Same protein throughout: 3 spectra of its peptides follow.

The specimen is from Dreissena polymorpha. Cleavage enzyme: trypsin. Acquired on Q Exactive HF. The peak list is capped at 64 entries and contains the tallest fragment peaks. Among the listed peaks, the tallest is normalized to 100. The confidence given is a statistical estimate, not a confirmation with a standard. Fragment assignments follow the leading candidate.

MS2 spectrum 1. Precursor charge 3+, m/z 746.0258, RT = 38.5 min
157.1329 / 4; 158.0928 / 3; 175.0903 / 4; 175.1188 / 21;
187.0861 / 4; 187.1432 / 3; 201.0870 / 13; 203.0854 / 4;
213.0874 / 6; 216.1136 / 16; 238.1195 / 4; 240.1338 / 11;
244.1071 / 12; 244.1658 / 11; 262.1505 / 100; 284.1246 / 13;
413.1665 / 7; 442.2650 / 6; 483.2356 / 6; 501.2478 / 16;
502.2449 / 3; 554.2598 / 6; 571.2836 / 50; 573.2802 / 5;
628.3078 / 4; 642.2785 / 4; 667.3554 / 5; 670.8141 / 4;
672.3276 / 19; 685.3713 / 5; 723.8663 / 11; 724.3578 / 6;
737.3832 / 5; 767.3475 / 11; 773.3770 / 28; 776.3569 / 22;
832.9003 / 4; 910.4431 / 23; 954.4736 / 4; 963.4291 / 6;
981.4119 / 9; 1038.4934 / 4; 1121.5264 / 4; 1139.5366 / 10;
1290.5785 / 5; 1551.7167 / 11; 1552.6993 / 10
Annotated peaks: 175.1188 y1; 262.1505 y2; 571.2836 y5; 672.3276 y6; 773.3770 y7; 910.4431 y8; 1038.4934 y9; 1139.5366 y10; 1551.7167 y14; 776.3569 y14^2+; 832.9003 y15^2+; 244.1071 b2; 501.2478 b4; 685.3713 b6; 158.0928 y1-17; 554.2598 y5-17; 1121.5264 y10-18; 767.3475 y14-18^2+; 483.2356 b4-18; 667.3554 b6-18; 216.1136 a2; 201.0870 int(EA); 213.0874 int(PD); 284.1246 int(PDA); 413.1665 int(PDAE); 442.2650 int(KEAL)
Best candidate: GWKEALPDAETQHTTPPDSR 99%

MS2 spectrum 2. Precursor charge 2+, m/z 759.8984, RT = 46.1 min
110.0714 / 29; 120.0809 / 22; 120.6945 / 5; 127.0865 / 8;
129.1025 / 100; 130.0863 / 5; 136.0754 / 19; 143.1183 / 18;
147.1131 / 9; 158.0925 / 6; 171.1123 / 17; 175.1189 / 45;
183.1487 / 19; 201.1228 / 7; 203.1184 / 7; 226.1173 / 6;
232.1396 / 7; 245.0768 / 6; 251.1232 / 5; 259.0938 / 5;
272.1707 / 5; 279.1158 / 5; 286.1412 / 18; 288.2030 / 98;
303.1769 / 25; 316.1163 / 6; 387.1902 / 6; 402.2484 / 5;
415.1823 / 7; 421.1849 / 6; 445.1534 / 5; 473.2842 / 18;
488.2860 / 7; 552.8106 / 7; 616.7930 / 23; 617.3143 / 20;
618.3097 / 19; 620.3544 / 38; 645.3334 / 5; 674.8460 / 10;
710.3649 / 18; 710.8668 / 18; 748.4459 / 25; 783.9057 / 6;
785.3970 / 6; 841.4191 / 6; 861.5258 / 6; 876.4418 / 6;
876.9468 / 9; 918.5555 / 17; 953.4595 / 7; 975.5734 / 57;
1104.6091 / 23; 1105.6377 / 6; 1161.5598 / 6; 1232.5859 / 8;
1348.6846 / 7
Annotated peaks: 175.1189 y1; 232.1396 y2; 303.1769 y3; 402.2484 y4; 473.2842 y5; 620.3544 y6; 748.4459 y7; 861.5258 y8; 918.5555 y9; 975.5734 y10; 488.2860 y10^2+; 1104.6091 y11; 552.8106 y11^2+; 1348.6846 y13; 674.8460 y13^2+; 710.3649 y14^2+; 171.1123 b2; 286.1412 b3; 415.1823 b4; 158.0925 y1-17; 143.1183 a2; 387.1902 a4; 245.0768 int(DE); 259.0938 int(EE); 316.1163 int(ADE); 445.1534 int(ADEE); 120.0809 immonium F; 710.8668 y14^2+ iso1
Best candidate: VADEEGGLKFAVAGR 99%

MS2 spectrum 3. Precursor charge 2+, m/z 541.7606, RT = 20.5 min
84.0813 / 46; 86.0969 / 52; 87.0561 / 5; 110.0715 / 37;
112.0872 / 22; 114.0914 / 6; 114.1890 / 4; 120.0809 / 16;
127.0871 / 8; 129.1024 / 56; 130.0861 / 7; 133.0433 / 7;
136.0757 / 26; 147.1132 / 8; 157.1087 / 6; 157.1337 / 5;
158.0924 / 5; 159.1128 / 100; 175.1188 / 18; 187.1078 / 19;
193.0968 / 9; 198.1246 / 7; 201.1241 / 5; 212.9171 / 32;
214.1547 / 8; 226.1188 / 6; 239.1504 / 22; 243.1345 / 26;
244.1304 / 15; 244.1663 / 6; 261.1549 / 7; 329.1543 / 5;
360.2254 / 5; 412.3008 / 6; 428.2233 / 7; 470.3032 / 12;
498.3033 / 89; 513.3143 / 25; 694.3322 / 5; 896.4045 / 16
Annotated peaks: 147.1132 y1; 261.1549 y2; 360.2254 y3; 896.4045 y8; 187.1078 b2; 244.1304 b3; 129.1024 y1-18; 130.0861 y1-17; 226.1188 b3-18; 159.1128 a2; 84.0813 immonium K-17; 87.0561 immonium N; 136.0757 immonium Y
Best candidate: SVGYNSDVNK 99%

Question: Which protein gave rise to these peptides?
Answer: Saccharopine dehydrogenase NADP binding domain-containing protein (DPMN_088343, A0A9D4KTX7).

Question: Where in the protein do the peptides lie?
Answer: VADEEGGLKFAVAGR (28-42), SVGYNSDVNK (226-235), GWKEALPDAETQHTTPPDSR (336-355).

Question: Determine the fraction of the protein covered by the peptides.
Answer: Covered: 45 of 426 residues = 11%.